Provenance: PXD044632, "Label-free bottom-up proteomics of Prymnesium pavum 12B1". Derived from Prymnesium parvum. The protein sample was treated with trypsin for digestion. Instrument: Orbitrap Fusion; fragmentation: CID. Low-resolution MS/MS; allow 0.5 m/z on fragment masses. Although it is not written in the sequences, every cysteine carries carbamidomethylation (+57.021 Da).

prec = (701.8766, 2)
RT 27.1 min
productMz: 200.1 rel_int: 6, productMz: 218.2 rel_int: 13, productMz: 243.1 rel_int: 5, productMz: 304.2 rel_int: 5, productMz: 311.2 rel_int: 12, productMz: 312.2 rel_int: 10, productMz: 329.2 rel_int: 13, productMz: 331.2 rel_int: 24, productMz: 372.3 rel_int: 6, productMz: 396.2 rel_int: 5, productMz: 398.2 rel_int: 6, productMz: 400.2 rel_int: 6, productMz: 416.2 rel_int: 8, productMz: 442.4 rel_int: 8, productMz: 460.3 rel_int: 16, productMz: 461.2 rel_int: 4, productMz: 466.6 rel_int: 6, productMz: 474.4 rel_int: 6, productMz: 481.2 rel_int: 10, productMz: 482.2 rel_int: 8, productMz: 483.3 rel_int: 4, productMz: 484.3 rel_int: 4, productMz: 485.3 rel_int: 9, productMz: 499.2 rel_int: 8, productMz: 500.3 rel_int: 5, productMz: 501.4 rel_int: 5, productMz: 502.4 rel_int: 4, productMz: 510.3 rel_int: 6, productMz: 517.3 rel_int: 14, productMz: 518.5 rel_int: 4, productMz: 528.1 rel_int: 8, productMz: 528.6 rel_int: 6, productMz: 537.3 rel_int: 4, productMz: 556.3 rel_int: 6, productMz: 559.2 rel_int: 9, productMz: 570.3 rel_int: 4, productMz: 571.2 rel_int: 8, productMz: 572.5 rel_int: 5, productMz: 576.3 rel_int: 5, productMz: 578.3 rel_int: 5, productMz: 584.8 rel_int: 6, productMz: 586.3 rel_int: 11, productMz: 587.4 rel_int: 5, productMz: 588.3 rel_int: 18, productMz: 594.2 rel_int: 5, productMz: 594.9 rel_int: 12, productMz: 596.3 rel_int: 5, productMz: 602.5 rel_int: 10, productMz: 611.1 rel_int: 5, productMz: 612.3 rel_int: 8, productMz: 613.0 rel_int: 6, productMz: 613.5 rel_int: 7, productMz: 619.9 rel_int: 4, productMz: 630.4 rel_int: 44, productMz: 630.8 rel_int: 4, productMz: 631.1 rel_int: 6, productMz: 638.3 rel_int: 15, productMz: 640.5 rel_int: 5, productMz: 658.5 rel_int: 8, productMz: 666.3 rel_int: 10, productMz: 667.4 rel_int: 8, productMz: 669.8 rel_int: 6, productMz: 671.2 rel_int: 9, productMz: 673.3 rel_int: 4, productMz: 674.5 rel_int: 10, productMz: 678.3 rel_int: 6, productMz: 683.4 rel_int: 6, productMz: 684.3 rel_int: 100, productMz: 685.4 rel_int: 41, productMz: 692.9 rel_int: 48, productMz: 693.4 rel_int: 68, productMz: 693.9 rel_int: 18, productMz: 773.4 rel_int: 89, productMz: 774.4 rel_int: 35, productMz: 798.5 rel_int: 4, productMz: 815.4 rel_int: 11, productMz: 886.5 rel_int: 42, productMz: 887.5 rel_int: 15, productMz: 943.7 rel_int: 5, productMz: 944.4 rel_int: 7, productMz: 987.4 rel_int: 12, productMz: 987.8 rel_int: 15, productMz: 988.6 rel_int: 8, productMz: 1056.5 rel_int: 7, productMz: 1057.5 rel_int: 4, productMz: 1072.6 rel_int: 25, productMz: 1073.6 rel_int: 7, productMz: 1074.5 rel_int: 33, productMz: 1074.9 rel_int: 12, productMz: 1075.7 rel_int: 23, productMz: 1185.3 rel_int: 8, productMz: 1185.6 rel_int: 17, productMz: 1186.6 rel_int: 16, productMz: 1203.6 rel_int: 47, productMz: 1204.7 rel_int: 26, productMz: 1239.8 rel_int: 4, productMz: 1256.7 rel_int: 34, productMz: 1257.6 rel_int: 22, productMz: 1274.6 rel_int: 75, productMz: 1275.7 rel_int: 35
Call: KAESTIANQELAK (99%)
Formula: C59H103N17O22 | Monoisotopic mass: 1401.7464 Da | Protein: Uncharacterized protein (AB1Y20_003584, A0AB34J7M4) | Protein positions: 287-299 | Organism: Prymnesium parvum
Peak identities: 218.2 (y2+), 311.2 (b3-H2O+), 329.2 (b3+), 331.2 (y3+), 398.2 (b4-H2O+), 416.2 (b4+), 442.4 (y4-H2O+), 460.3 (y4+), 461.2 (y4+ isotope), 499.2 (b5-H2O+), 517.3 (b5+), 570.3 (y5-H2O+), 588.3 (y5+), 602.5 (y11++), 612.3 (b6-H2O+), 630.4 (b6+), 638.3 (y12++), 683.4 (b7-H2O+), 684.3 (b7-NH3+ or y6-H2O+), 692.9 (p-H2O++), 773.4 (y7+), 774.4 (y7+ isotope), 798.5 (b8-NH3+), 815.4 (b8+), 886.5 (y8+), 887.5 (y8+ isotope), 1056.5 (y10-H2O+), 1072.6 (b10+), 1073.6 (b10+ isotope), 1074.5 (y10+), 1185.6 (b11+), 1203.6 (y11+), 1204.7 (y11+ isotope), 1256.7 (b12+), 1257.6 (b12+ isotope), 1274.6 (y12+), 1275.7 (y12+ isotope)